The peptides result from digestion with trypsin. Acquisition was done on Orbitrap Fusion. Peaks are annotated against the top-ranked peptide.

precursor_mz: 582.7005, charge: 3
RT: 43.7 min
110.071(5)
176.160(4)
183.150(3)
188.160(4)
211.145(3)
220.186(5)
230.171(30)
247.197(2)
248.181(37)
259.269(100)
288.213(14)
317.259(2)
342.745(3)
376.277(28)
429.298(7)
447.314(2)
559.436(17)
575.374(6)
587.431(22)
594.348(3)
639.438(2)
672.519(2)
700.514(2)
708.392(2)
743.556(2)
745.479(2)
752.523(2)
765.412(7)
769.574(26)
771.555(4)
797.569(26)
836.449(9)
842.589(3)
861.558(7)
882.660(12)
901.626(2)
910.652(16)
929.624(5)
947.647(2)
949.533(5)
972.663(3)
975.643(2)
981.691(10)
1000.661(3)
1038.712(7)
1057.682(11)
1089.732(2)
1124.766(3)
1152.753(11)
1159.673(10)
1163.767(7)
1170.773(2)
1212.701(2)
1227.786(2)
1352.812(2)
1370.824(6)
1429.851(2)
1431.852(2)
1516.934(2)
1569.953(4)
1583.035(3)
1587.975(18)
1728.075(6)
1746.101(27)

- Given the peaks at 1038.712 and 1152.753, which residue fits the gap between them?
  The separation is 114.041, consistent with asparagine (N) at residue mass 114.043.

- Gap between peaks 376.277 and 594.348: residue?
  The spacing of 218.071 matches tryptophan (W) with dioxidation, whose residue mass is 218.069.

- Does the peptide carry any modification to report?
  Yes, the peptide bears a TMT 6/10/11-plex tag on the N-terminus, a TMT 6/10/11-plex tag on K1, dioxidation on W8 and a TMT 6/10/11-plex tag on K9.

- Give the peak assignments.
  376.277 (y1+); 594.348 (y2+); 708.392 (y3+); 765.412 (y4+); 836.449 (y5+); 949.533 (y6+); 1159.673 (y8+); 587.431 (b1+); 342.745 (b2++); 797.569 (b3+); 910.652 (b4+); 981.691 (b5+); 1038.712 (b6+); 1152.753 (b7+); 1370.824 (b8+); 447.314 (b4-NH3++); 1352.812 (b8-H2O+); 559.436 (a1+); 769.574 (a3+); 882.660 (a4+); 1124.766 (a7+); 1746.101 (precursor+); 230.171 (intact tag)

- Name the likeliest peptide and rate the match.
  1. (tmt)-K(tmt)PIIAGNW(diox)K(tmt), 0.90